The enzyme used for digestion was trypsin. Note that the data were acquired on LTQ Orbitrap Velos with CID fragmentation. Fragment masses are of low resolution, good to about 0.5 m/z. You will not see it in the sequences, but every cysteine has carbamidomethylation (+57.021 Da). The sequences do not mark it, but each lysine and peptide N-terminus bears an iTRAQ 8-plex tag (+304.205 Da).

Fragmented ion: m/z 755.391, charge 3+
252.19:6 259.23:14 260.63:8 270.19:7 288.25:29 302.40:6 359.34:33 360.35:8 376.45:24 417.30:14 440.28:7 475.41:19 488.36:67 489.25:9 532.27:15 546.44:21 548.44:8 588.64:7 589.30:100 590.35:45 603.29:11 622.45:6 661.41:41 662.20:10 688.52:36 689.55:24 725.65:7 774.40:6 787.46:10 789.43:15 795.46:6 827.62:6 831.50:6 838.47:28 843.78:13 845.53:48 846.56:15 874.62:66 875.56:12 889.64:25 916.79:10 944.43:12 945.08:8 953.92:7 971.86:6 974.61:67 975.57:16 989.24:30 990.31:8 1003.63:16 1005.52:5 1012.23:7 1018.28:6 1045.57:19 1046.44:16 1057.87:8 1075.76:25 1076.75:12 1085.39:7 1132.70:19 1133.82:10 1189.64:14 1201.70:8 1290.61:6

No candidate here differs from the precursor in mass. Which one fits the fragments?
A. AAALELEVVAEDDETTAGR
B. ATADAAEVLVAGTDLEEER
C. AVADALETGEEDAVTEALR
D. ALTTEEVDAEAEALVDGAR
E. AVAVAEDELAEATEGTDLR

Choice C (AVADALETGEEDAVTEALR).

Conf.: confident
Peaks accounted for:
  288.25 y2 +LR
  359.34 y3 +A
  488.36 y4 +E
  589.30 y5 +T
  688.52 y6 +V
  874.62 y8 +DA
  1003.63 y9 +E
  1189.64 y11 +GE
  1290.61 y12 +T
  376.45 b1 +A
  475.41 b2 +V
  546.44 b3 +A
  661.41 b4 +D
  845.53 b6 +AL
  974.61 b7 +E
  1075.76 b8 +T
  838.47 b14++
  989.24 b17++ +TEA
  1045.57 b18++ +L
  270.19 y2-H2O
  827.62 b6-H2O
  622.45 b10-H2O++
  1132.70 b9 or y10
  360.35 y3 isotope
  489.25 y4 isotope
  590.35 y5 isotope
  846.56 b6 isotope
  875.56 y8 isotope
  975.57 b7 isotope
  1076.75 b8 isotope